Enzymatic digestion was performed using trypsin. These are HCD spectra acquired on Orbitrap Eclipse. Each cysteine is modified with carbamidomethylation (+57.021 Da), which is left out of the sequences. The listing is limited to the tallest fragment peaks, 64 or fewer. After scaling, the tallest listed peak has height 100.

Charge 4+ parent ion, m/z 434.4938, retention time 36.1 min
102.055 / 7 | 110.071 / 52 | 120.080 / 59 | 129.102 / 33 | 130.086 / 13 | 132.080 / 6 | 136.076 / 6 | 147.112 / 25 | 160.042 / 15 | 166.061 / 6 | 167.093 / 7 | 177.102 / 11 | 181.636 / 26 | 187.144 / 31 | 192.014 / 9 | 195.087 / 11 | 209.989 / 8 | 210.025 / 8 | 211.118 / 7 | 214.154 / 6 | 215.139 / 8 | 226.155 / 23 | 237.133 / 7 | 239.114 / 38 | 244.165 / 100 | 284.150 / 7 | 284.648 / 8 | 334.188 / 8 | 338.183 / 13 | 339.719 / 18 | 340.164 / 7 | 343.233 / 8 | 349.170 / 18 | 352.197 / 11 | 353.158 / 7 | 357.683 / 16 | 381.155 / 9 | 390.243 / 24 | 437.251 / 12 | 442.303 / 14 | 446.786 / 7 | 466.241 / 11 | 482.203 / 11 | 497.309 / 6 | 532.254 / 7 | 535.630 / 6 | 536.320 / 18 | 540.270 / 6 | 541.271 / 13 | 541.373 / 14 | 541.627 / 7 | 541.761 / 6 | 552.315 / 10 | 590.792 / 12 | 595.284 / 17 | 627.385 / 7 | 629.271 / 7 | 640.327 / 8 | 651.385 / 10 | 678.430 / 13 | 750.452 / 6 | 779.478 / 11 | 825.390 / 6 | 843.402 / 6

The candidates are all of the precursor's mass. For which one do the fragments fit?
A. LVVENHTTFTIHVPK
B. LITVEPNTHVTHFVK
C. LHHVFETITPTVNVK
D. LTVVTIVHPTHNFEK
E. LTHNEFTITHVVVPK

Select E (LTHNEFTITHVVVPK). b and y ions with a match: 3 for A, 1 for B, 1 for C, 2 for D and 16 for E.

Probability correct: 99%
Ion assignments:
- imm(E), 102.06
- imm(H), 110.07
- imm(F), 120.08
- y1-H2O, 129.10
- y1-NH3, 130.09
- y1, 147.11
- a2, 187.14
- internal-TH-CO, 211.12
- b2, 215.14
- y2-H2O, 226.16
- internal-HV, 237.13
- internal-TH, 239.11
- y2, 244.17
- b3-H2O, 334.19
- internal-THV, 338.18
- y6^2+, 339.72
- y3, 343.23
- b3, 352.20
- internal-THN, 353.16
- internal-HNE, 381.16
- y7^2+, 390.24
- internal-THVV, 437.25
- y4, 442.30
- y8^2+, 446.79
- b4, 466.24
- internal-THNE, 482.20
- y9^2+, 497.31
- y5, 541.37
- b5, 595.28
- y6, 678.43
- y7, 779.48
- b7-H2O, 825.39
- b7, 843.40